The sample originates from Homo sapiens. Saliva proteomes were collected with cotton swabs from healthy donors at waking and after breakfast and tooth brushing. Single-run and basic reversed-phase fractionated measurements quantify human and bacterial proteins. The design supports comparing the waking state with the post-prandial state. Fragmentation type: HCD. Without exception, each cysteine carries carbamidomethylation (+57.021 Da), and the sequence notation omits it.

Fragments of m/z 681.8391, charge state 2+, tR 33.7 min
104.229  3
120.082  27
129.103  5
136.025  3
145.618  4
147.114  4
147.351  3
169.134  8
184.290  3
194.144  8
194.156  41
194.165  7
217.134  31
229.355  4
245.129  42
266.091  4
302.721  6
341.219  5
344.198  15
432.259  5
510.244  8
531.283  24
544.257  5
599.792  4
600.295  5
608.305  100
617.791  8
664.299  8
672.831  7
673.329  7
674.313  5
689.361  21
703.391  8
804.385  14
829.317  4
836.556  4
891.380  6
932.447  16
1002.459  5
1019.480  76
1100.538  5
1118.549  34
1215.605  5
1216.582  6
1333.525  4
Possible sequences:
1. FPVSQDQEREK (confidence 0.99)
PTMs: none
Molecular formula: C58H91N17O21
Error: +4.5 ppm
Protein: Follicular dendritic cell secreted peptide (FDCSP, Q8NFU4)
Residues: 18-28
Taxon: Homo sapiens
Observed mass: 1361.664 Da
Order not fixed by the main ion series: Q7-E8, R9-E10
Annotation:
y1: 147.114
y3: 432.259
y5: 689.361
y6: 804.385
y7: 932.447
y8: 1019.480
y8^2: 510.244
y9: 1118.549
y10: 1215.605
y10^2: 608.305
b2: 245.129
b3: 344.198
b6: 674.313
y1-H2O: 129.103
y8-NH3: 1002.459
y9-H2O: 1100.538
y10-NH3^2: 599.792
a2: 217.134
p-H2O^2: 672.831
p-NH3^2: 673.329
imm. F: 120.082
y10-NH3^2 iso1: 600.295